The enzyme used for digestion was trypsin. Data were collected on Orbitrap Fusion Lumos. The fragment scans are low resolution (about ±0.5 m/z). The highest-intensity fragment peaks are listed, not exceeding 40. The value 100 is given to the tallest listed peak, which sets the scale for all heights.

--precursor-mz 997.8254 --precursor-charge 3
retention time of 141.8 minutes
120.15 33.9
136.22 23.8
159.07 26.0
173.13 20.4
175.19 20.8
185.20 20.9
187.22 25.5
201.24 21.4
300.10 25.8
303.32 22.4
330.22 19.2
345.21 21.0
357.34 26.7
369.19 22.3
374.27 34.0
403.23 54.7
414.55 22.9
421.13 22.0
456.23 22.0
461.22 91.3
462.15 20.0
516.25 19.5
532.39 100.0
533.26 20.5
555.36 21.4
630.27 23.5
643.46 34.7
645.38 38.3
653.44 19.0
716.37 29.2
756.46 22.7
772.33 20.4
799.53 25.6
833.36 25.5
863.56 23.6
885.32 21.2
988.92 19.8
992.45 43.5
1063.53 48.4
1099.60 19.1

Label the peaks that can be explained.
y1: 175.19
y2: 303.32
y3: 374.27
y4: 461.22
y5: 532.39
y6: 645.38
y7: 716.37
y8: 863.56
y9: 992.45
y10: 1063.53
b2: 187.22
b4: 421.13
b7: 833.36
b4-H2O: 403.23
b5-H2O: 516.25
Imm-F: 120.15
Imm-W: 159.07
y4 isotope: 462.15
y5 isotope: 533.26

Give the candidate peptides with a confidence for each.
{"DAFSLWLNQNVQAAEQLAEM[Oxidation]AIASAQR": "firm"}

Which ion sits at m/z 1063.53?
The peak at m/z 1063.53 is the ion y10, which here means the last 10 residues (AEMAIASAQR), charge 1+.

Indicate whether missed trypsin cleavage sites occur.
Count: 0.

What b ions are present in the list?
b2, b4 and b7.

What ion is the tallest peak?
The peak at m/z 532.39 is the ion y5, which here means the last 5 residues (ASAQR), charge 1+.